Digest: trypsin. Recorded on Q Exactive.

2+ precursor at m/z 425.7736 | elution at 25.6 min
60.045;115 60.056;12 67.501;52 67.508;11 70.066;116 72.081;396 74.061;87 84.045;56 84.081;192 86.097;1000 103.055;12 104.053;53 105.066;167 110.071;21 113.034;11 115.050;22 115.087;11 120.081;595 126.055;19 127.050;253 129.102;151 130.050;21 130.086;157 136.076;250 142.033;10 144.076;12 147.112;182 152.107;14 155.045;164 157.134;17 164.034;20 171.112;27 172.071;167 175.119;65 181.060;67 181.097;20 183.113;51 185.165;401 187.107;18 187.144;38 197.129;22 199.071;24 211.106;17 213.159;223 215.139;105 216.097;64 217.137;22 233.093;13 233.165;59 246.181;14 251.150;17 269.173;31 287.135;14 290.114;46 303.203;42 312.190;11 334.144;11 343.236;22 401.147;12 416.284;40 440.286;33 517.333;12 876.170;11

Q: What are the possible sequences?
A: VLTPPPVK
Match confidence: 99%

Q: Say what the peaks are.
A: 70.066 imm P, 72.081 imm V, 74.061 imm T, 84.081 imm K-NH3, 86.097 imm L/I, 129.102 y1-H2O, 130.086 y1-NH3, 147.112 y1, 185.165 a2, 187.144 internal-LT-CO, 197.129 internal-PV, 213.159 b2, 215.139 internal-LT, 246.181 y2, 269.173 y5++, 312.190 internal-LTP, 343.236 y3, 440.286 y4

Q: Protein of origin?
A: Methionyl-tRNA formyltransferase (fmt, A0A0B6AI95), residues 42 to 49.

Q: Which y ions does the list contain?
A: y1, y2, y3, y4 and y5.

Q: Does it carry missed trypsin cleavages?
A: Missed cleavages: none.